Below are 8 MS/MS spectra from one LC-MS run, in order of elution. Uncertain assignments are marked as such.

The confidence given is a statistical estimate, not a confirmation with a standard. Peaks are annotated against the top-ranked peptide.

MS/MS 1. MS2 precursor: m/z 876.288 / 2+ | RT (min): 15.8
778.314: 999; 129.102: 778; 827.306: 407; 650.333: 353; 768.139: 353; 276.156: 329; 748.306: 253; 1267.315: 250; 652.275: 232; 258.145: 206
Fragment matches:
  276.156 y2+ +EK
  129.102 y1-H2O+
  258.145 y2-H2O+
  652.275 b6-H3PO4+
  827.306 prec-H3PO4++
Rank 1: KDDSHS(+79.97)AEDS(+79.97)EDEK, probability 25%; KDDS(+79.97)HSAEDS(+79.97)EDEK, probability 25%; KDDS(+79.97)HS(+79.97)AEDSEDEK, probability 10%; another sequence or form, probability 40%
Too few site-determining ions to place the modification firmly.
Observed mass: 1750.561 Da

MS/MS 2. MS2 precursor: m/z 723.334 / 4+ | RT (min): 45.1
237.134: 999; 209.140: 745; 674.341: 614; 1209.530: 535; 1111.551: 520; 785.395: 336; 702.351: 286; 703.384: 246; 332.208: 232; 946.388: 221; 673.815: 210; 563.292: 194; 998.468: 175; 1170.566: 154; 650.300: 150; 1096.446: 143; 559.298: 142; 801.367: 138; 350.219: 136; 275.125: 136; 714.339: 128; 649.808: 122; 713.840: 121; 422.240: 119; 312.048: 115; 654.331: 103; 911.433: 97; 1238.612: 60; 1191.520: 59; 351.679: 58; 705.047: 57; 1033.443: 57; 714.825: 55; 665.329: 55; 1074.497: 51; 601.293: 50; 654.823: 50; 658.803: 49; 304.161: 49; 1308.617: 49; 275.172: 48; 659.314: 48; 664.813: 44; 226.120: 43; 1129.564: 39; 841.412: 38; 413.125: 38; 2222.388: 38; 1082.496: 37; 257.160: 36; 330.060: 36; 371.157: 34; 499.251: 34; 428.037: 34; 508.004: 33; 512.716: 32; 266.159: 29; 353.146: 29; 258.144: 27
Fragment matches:
  275.172 y2+ +QK
  422.240 y3+ +F
  559.298 y4+ +H
  785.395 y6+ +PE
  1096.446 y9+ +SGS(+79.97)
  1209.530 y10+ +L
  257.160 y2-H2O+
  258.144 y2-NH3+
  911.433 y8-H3PO4+
  998.468 y9-H3PO4+
  1111.551 y10-H3PO4+
  1191.520 y10-H2O+
  674.341 b13-H3PO4++
  714.825 b13-NH3++
  350.219 int HVL
Rank 1: HPHPGSS(+79.97)PETLPKHVLSGS(+79.97)PEHFQK, probability 60%; HPHPGS(+79.97)SPETLPKHVLSGS(+79.97)PEHFQK, probability 15%; HPHPGSSPET(+79.97)LPKHVLSGS(+79.97)PEHFQK, probability 5%; another sequence or form, probability 20%
Too few site-determining ions to place the modification firmly.
Protein's organism: Macaca mulatta
Observed mass: 2889.307 Da

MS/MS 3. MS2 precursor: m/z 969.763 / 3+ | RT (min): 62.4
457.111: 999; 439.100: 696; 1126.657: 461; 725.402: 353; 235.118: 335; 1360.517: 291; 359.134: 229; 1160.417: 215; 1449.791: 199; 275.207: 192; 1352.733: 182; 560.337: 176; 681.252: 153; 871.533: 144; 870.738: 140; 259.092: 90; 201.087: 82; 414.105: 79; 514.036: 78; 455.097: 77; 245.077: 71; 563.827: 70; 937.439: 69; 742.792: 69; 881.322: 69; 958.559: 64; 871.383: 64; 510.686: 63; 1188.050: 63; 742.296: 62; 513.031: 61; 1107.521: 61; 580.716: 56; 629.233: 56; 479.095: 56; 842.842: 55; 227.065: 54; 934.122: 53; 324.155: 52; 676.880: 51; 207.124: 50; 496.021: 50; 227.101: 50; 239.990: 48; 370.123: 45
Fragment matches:
  275.207 y2+ +KK
  560.337 y5+ +GLD
  871.533 y8+ +PTI
  958.559 y9+ +S
  1126.657 y11+ +PA
  563.827 y11++
  1352.733 y13+ +PE
  676.880 y13++
  1449.791 y14+ +P
  725.402 y14++
  201.087 b2+ +AE
  881.322 b8+
  1188.050 y23-H3PO4++
  1360.517 b13-H3PO4+
  324.155 int PPE
  681.252 int PHSEDD
Rank 1: AEPHSEDDSHDAS(+79.97)PPEPASPTIGLDKK, probability 75%; AEPHSEDDS(+79.97)HDASPPEPASPTIGLDKK, probability 15%; another sequence or form, probability 10%
Too few site-determining ions to place the modification firmly.
Protein's organism: Macaca mulatta
Observed mass: 2906.267 Da

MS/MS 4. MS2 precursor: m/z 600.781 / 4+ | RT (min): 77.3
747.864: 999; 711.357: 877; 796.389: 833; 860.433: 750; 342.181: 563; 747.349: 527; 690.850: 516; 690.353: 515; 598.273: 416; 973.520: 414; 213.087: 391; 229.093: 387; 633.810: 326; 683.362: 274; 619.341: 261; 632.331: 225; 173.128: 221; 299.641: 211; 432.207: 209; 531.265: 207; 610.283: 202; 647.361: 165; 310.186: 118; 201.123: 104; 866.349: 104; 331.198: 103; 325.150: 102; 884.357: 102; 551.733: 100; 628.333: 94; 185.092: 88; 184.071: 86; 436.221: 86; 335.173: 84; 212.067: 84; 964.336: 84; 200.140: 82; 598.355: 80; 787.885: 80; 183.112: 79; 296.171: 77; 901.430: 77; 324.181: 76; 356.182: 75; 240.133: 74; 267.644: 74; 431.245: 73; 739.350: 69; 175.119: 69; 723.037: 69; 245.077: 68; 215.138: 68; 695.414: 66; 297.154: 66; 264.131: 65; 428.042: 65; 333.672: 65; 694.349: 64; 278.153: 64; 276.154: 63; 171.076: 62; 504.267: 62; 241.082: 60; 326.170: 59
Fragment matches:
  278.153 y2+ +MK
  335.173 y3+ +G
  436.221 y4+ +T
  610.283 y6+ +SS
  633.810 y12++
  690.353 y13++ +L
  747.864 y14++ +D
  796.389 y15++ +P
  531.265 y15+++
  432.207 b3+ +M(+15.99)QR
  739.350 y14-NH3++
  787.885 y15-NH3++
  598.273 b5-H3PO4+
  299.641 b5-H3PO4++
  711.357 b6-H3PO4+
  356.182 b6-H3PO4++
  173.128 int LS-CO
  183.112 int LS-H2O
  185.092 int PD-CO
  201.123 int LS
  213.087 int PD
  326.170 int LPD
  690.850 y13++ isotope
Rank 1: M(+15.99)QRPS(+79.97)LPDLSRPNTTSSTGMK, probability 99%
Monoisotopic mass: 2399.0974 Da
Matched intensity: 53%
Protein's organism: Macaca mulatta
Observed mass: 2399.095 Da
Looks chimeric with: NNLLNEDLEK/2 at m/z 601.31, with b2+ 229.093, y2+ 276.154, y4+ 504.267, y6+ 747.349, y7+ 860.433, y8+ 973.520

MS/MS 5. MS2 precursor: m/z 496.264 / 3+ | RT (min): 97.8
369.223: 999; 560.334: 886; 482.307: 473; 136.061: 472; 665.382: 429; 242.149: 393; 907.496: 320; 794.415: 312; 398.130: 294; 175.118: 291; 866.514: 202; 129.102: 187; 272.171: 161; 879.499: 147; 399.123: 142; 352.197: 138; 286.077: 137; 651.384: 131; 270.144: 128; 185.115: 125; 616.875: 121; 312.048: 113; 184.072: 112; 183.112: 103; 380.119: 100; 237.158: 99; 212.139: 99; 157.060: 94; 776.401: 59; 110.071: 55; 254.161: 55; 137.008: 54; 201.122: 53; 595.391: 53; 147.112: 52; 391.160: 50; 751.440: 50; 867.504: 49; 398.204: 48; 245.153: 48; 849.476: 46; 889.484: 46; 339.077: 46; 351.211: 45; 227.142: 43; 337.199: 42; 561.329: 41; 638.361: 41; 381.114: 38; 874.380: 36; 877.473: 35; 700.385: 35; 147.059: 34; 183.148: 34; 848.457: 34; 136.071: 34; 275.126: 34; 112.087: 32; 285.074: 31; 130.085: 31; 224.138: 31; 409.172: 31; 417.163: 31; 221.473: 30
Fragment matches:
  175.118 y1+ +R
  272.171 y2+ +P
  369.223 y3+ +P
  185.115 y3++
  482.307 y4+ +L
  595.391 y5+ +I
  866.514 y8+ +PSS
  560.334 y10++ +PR
  616.875 y11++ +L
  254.161 y2-H2O+
  351.211 y3-H2O+
  352.197 y3-NH3+
  751.440 y7-H2O+
  849.476 y8-NH3+
  651.384 y12-H3PO4++
  157.060 b2-H3PO4+
  270.144 b3-H3PO4+
  794.415 b8-H3PO4+
  874.380 b8-H2O+
  907.496 b9-H3PO4+
  183.112 int SI-H2O
  201.122 int SI
  638.361 int PRPSSI
  112.087 Imm-R-NH3
Rank 1: SS(+79.97)LPRPSSILPPR, probability 95%; S(+79.97)SLPRPSSILPPR, probability 5%
Too few site-determining ions to place the modification firmly.
Monoisotopic mass: 1485.7705 Da
Matched intensity: 56%
Observed mass: 1485.770 Da

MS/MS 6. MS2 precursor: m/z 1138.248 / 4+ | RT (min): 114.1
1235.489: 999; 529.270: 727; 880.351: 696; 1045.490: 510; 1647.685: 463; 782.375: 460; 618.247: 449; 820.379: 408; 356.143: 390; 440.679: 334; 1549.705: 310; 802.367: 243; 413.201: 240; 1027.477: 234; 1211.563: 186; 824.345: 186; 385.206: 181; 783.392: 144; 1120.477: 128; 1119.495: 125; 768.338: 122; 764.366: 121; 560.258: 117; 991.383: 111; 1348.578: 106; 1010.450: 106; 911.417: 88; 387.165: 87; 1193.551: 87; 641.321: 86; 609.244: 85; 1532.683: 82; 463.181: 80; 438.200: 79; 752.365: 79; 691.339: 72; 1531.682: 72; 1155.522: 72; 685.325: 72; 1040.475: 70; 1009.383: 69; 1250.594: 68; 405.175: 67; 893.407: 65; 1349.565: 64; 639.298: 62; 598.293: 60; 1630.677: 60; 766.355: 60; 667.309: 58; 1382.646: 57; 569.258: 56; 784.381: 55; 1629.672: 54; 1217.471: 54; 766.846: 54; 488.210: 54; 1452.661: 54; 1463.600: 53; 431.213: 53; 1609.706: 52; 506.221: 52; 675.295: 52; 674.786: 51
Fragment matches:
  529.270 y4+
  880.351 y7+ +PSS(+79.97)
  440.679 y7++
  1235.489 y10+ +PEE
  618.247 y10++
  1348.578 y11+ +L
  674.786 y11++
  1463.600 y12+ +D
  1647.685 y14+ +PS
  824.345 y14++
  405.175 b3+ +EFQ
  506.221 b4+ +T
  691.339 b6+ +GK
  820.379 b7+ +E
  1045.490 b9+ +PQ
  1120.477 b20++
  598.293 y5-H3PO4+
  685.325 y6-H3PO4+
  782.375 y7-H3PO4+
  911.417 y8-H3PO4+
  991.383 y8-H2O+
  1217.471 y10-H2O+
  569.258 y10-H3PO4++
  609.244 y10-H2O++
  1250.594 y11-H3PO4+
  1452.661 y13-H3PO4+
  1549.705 y14-H3PO4+
  1629.672 y14-H2O+
  387.165 b3-H2O+
  488.210 b4-H2O+
  802.367 b7-H2O+
  1027.477 b9-H2O+
  1211.563 b11-H3PO4+
  356.143 int PEE
  413.201 int PSDL
  463.181 int YPSD
  639.298 int PSDLPE
  1630.677 y14-H2O+ isotope
Rank 1: EFQTGKEPQPS(+79.97)PPAQETGYSTLAQSYPSDLPEEPSS(+79.97)PQER, probability 70%; EFQTGKEPQPSPPAQETGY(+79.97)STLAQSYPSDLPEEPSS(+79.97)PQER, probability 10%; another sequence or form, probability 20%
Too few site-determining ions to place the modification firmly.
Observed mass: 4548.963 Da

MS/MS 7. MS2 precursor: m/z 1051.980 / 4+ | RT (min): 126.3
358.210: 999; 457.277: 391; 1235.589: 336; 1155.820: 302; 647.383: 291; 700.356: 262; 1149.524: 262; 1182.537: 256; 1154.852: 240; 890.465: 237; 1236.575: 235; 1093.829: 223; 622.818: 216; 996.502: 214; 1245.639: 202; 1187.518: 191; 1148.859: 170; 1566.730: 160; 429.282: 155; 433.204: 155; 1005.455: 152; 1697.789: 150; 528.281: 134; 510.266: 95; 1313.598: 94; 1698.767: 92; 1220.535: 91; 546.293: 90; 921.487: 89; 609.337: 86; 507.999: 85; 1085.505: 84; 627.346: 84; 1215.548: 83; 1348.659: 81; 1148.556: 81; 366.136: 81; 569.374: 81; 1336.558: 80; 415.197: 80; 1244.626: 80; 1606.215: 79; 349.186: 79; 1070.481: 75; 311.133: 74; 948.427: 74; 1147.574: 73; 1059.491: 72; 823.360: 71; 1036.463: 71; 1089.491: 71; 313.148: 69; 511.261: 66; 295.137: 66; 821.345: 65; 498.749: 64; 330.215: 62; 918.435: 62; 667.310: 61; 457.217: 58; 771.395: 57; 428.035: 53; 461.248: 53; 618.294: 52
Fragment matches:
  647.383 y5+
  890.465 y8+ +GGE
  510.266 y9++ +E
  1148.556 y10+ +E
  1235.589 y11+ +S
  618.294 y11++
  1348.659 y12+ +L
  1566.730 y14+ +SM
  1697.789 y15+ +M
  1070.481 y28+++
  1187.518 y31+++ +PSS(+79.97)
  1220.535 y32+++ +V
  433.204 b4+
  546.293 b5+ +I
  415.197 b4-H2O+
  528.281 b5-H2O+
  627.346 b6-H2O+
  358.210 int PFI
  457.277 int PFIV
Rank 1: STPFIVPSS(+79.97)PTEQEGRQDKPMDMSMLSEEGGEPFQKK, probability 60%; STPFIVPS(+79.97)SPTEQEGRQDKPMDMSMLSEEGGEPFQKK, probability 15%; STPFIVPSSPT(+79.97)EQEGRQDKPMDMSMLSEEGGEPFQKK, probability 5%; another sequence or form, probability 20%
Too few site-determining ions to place the modification firmly.
Observed mass: 4203.891 Da

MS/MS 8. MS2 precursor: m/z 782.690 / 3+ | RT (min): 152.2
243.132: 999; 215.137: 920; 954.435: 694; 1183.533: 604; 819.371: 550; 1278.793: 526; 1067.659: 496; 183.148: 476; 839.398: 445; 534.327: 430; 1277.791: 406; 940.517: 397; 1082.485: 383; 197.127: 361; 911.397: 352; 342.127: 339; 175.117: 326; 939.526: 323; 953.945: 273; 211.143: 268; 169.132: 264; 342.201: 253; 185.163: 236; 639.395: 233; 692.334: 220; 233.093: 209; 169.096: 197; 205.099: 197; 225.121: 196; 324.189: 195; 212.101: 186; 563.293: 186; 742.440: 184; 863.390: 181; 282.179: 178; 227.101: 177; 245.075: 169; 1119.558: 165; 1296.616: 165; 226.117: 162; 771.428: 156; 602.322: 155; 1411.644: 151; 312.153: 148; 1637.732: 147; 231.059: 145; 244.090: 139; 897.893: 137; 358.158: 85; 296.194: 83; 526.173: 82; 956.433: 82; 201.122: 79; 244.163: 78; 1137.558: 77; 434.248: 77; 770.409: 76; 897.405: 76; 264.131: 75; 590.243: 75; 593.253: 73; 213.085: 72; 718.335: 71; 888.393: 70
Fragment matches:
  175.117 y1+ +R
  434.248 y3+ +MK
  563.293 y4+ +E
  692.334 y5+ +E
  839.398 y6+ +F
  954.435 y7+ +D
  1082.485 y8+ +Q
  1183.533 y9+ +T
  1296.616 y10+ +L
  1411.644 y11+ +D
  1637.732 y13+ +PE
  819.371 y13++
  243.132 b2+ +EL
  342.201 b3+ +V
  897.405 y15-H3PO4++
  953.945 y16-H3PO4++
  225.121 b2-H2O+
  324.189 b3-H2O+
  215.137 a2+
  201.122 int LS
  227.101 int PE
  244.090 int QD
  245.075 int ED
  342.127 int PED
  358.158 int EDL
Rank 1: ELVLSS(+79.97)PEDLTQDFEEMKR, probability 85%; ELVLS(+79.97)SPEDLTQDFEEMKR, probability 15%
Too few site-determining ions to place the modification firmly.
Monoisotopic mass: 2345.0498 Da
Matched intensity: 49%
Observed mass: 2345.048 Da

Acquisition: Species in the dataset: Macaca mulatta and Rattus norvegicus. Sample details: material: dorsolateral prefrontal cortex; time: 7 years of age; age group: young; extract: heat-stable fraction, TiO2 phosphopeptide enrichment. Digestion enzyme: trypsin. Acquisition was done on Q Exactive.